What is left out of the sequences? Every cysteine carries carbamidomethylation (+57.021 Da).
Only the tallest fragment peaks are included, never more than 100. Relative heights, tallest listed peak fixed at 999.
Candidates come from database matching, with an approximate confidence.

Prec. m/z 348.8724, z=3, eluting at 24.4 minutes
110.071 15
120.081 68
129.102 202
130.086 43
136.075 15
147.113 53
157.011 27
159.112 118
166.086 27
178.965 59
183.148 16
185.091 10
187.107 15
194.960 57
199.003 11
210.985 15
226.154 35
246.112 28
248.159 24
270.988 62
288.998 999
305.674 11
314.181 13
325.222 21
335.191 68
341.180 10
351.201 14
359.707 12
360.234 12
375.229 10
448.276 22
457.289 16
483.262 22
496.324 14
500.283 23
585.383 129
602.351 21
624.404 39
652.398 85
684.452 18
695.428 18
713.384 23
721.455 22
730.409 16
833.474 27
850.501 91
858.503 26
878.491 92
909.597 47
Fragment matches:
- y(1), 147.113
- y(2), 248.159
- y(3), 335.191
- y(4), 448.276
- y(6), 602.351
- y(7), 730.409
- y(8), 858.503
- b(2), 187.107
- b(5), 500.283
- y(1)-H2O, 129.102
- y(1)-NH3, 130.086
- y(7)-NH3, 713.384
- a(2), 159.112
Assignment: SVKQGPISTK [99%]
Mods: none
Molecular formula: C45H81N13O15
Theoretical neutral mass: 1043.5975 Da
Error: -2.0 ppm
From protein: F-BAR domain only protein 1 (FCHO1, O14526)
Location: 22-31
Organism: Homo sapiens
Order not shown by the fragments: S1-V2

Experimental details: Sample from Homo sapiens. Sample conditions: strain: Jurkat; material: cells; health: T-cell acute lymphoblastic leukemia; treatment: lysis with Triton X-100; dose: 0.113% (w/v); detergent concentration: high relative to critical micelle concentration; extract: HLA class I immunoprecipitation (W6/32); fraction: pooled odd fractions. The peptides under study were measured in the absence of a protease digestion step. Run on Orbitrap Fusion Lumos.